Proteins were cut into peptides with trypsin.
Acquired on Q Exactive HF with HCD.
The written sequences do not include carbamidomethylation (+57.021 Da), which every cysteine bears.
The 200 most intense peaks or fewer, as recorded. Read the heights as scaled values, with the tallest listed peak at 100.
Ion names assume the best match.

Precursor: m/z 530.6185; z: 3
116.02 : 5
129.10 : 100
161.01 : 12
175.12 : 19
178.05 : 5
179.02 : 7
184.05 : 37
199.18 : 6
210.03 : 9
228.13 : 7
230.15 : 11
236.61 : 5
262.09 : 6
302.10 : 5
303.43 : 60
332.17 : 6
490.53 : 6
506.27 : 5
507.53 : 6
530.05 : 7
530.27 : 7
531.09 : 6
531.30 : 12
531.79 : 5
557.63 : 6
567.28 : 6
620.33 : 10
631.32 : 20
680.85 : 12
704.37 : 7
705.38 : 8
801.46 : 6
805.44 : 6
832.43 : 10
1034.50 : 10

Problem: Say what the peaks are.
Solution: 175.12 (y1 +R), 506.27 (y4 +SLM), 620.33 (y5 +N), 805.44 (y7 +GK), 1034.50 (y9 +ND), 567.28 (y10^2+ +V), 631.32 (y12^2+ +GA), 680.85 (y13^2+ +V), 230.15 (b2 +TK), 228.13 (VGA internal)

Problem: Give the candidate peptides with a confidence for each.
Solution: TKVGAVNDGKNSLMR
Match probability: 0.99
Close rivals: nothing close